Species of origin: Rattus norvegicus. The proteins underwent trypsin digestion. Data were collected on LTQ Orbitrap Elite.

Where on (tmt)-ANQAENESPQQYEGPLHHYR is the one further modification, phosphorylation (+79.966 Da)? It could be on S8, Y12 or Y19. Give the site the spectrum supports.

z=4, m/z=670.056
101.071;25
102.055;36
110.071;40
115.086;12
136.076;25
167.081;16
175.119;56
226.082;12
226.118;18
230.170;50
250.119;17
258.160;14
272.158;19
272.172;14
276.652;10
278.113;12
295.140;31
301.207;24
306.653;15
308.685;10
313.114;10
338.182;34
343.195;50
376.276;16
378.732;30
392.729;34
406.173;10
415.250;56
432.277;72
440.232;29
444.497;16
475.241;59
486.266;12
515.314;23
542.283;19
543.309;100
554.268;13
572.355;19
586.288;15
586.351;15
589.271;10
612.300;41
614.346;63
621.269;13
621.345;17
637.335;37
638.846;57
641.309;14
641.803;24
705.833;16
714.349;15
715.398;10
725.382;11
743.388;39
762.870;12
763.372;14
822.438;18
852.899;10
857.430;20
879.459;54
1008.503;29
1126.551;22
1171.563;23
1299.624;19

The signal assigned to y9++ at 586.288, y9 at 1171.563 and y10 at 1299.624 is compatible with S8 and not with Y12. Placement on S8 fits y3 at 475.241, y4 at 612.300 and y7 at 879.459; placement on Y19 does not. The answer is S8, corresponding to (tmt)-ANQAENES(ph)PQQYEGPLHHYR.

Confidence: very strong
Fragment annotation: 175.119 is y1 | 338.182 is y2 | 475.241 is y3 | 612.300 is y4 | 306.653 is y4++ | 725.382 is y5 | 822.438 is y6 | 879.459 is y7 | 440.232 is y7++ | 1008.503 is y8 | 1171.563 is y9 | 586.288 is y9++ | 1299.624 is y10 | 714.349 is y11++ | 762.870 is y12++ | 301.207 is b1 | 415.250 is b2 | 543.309 is b3 | 614.346 is b4 | 743.388 is b5 | 857.430 is b6 | 641.309 is y10-H2O++ | 641.803 is y10-NH3++ | 705.833 is y11-NH3++ | 515.314 is a3 | 586.351 is a4 | 715.398 is a5 | 226.118 is PQ internal | 101.071 is imm(Q) | 102.055 is imm(E) | 110.071 is imm(H) | 136.076 is imm(Y) | 230.170 is tag ion | 763.372 is y12++ M+1